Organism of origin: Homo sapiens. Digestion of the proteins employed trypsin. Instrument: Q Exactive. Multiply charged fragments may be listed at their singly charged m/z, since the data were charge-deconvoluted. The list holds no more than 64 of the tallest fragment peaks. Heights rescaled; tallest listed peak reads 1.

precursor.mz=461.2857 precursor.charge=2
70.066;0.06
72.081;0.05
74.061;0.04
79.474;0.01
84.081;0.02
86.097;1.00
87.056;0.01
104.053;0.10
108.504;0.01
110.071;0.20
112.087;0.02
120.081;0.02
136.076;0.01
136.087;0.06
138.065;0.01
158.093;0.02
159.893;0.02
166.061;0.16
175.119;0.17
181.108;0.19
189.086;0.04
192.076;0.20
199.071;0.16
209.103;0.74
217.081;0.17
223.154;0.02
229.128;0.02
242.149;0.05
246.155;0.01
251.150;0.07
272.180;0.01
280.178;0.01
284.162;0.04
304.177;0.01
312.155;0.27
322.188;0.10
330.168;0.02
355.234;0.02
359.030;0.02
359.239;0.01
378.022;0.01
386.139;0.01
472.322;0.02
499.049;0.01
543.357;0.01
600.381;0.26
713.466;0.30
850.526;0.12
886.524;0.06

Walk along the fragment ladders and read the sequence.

With a charge of 2+, the precursor at m/z 461.2857 amounts to 920.557 Da as a neutral molecule.

y ladder from the C-terminus, baseline water + proton = 19.018:
y1 175.119: +156.101 = R
y2 246.155: +71.036 = A
y3 359.239: +113.084 = L/I
y4 472.322: +113.083 = L/I
y5 543.357: +71.035 = A
y6 600.381: +57.024 = G
y7 713.466: +113.085 = L/I
y8 850.526: +137.060 = H
Gap between the last y ion and the whole peptide (MH+): 71.04 = A

b ladder, read from the N-terminal end, beginning with a proton (1.007):
b2 209.103: +208.096 = possibly A + H (order not shown)
b3 322.188: +113.085 = L/I

With a calculated mass of 920.556 Da, AHLGALLAR is the matched peptide. The masses do not tell L from I, so that choice is not read from the ladders.

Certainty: near certain
Peak labels:
- 86.10: immonium L/I
- 110.07: immonium H
- 112.09: immonium R-NH3
- 158.09: y1-NH3
- 175.12: y1
- 181.11: a2
- 209.10: b2
- 223.15: internal HL-CO
- 229.13: y2-NH3
- 242.15: internal LGA
- 246.16: y2
- 251.15: internal HL
- 272.18: y5 2+
- 304.18: b3-H2O
- 322.19: b3
- 355.23: internal LGAL
- 359.24: y3
- 472.32: y4
- 543.36: y5
- 600.38: y6
- 713.47: y7
- 850.53: y8